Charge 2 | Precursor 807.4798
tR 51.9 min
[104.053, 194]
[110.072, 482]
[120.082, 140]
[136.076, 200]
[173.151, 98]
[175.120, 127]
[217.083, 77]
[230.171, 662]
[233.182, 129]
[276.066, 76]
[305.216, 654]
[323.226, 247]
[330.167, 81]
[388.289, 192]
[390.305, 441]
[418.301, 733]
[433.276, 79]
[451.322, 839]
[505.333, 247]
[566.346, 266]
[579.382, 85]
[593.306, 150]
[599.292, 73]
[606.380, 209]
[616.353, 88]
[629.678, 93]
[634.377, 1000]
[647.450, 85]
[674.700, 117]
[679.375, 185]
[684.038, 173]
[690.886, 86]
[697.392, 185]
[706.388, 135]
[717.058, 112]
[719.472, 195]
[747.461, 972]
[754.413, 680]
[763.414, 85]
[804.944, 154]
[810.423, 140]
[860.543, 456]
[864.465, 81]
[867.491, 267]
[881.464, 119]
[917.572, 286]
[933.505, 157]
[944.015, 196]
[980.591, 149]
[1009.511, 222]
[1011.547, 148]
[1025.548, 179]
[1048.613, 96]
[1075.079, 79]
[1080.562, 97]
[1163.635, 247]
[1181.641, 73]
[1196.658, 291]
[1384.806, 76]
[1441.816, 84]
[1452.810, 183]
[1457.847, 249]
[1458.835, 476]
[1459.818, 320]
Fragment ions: [(634.38, "b3"), (747.46, "b4"), (451.32, "y1"), (418.30, "b1"), (754.41, "y4"), (305.22, "cleaved tag"), (860.54, "b5"), (390.31, "a1"), (1196.66, "y8"), (917.57, "b6"), (867.49, "y5"), (566.35, "y2"), (505.33, "b2"), (1163.64, "b8"), (606.38, "a3"), (104.05, "imm. M"), (679.38, "y3-H2O"), (697.39, "y3"), (980.59, "y6"), (1048.61, "b7"), (330.17, "internal-SEL"), (217.08, "internal-SE")]
Possible sequences:
#1 [TMTpro]-ISELLGMDK[TMTpro] | very strong
Modifications: a TMTpro tag on the N-terminus and a TMTpro tag on K9
Elemental formula: C59[13C]14H126N12[15N]4O21S
Monoisotopic mass: 1612.9355 Da
Mass error: +5.9 ppm
Bond coverage: 8 of 8
Taxon: Mus musculus
Stretches of unproven order: none

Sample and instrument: Source species: Mus musculus. Sample details: material: medial prefrontal cortex. The peptides result from digestion with trypsin. Acquisition instrument: Orbitrap Fusion Lumos.